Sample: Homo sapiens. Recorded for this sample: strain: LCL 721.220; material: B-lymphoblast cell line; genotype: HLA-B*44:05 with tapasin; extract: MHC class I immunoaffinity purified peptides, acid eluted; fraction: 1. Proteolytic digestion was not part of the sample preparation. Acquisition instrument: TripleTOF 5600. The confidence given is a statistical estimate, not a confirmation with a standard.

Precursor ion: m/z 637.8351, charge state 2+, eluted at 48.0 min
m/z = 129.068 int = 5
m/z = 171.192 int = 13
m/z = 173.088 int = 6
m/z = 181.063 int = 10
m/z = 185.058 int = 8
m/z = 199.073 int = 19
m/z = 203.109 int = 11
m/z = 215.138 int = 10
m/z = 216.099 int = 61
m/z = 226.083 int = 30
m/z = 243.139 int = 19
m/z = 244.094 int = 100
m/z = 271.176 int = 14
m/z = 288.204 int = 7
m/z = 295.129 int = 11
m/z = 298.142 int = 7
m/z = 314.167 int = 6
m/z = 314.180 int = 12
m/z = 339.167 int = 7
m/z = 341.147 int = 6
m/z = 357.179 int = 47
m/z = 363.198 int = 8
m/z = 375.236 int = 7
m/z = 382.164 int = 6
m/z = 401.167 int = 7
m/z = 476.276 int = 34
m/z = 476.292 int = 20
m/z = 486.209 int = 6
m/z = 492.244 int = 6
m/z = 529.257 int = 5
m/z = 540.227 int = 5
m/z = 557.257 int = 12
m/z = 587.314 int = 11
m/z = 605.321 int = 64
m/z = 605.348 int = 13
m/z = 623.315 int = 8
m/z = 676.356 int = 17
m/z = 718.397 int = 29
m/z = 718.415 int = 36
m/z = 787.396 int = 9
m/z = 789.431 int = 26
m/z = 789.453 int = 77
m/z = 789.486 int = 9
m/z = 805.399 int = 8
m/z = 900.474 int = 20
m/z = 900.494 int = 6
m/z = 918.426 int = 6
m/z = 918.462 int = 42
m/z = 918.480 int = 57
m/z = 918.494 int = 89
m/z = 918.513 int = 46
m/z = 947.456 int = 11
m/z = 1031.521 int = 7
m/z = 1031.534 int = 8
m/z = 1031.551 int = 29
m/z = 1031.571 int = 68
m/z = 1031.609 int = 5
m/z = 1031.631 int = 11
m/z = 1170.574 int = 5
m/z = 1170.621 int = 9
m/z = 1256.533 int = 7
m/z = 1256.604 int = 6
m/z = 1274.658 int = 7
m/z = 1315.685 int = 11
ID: NEIEALETSRL (confidence 99%)
PTMs: none
Chemical formula: C53H91N15O21
Cleavages seen: 8 of 10
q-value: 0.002
Ions assigned:
216.099 → a(2)
226.083 → b(2)-H2O
244.094 → b(2)
271.176 → y(2)-NH3
288.204 → y(2)
339.167 → b(3)-H2O
357.179 → b(3)
375.236 → y(3)
476.276 → y(4)
540.227 → b(5)-NH3
557.257 → b(5)
587.314 → y(5)-H2O
605.321 → y(5)
718.415 → y(6)
789.453 → y(7)
900.474 → y(8)-H2O
918.494 → y(8)
1031.571 → y(9)
1274.658 → parent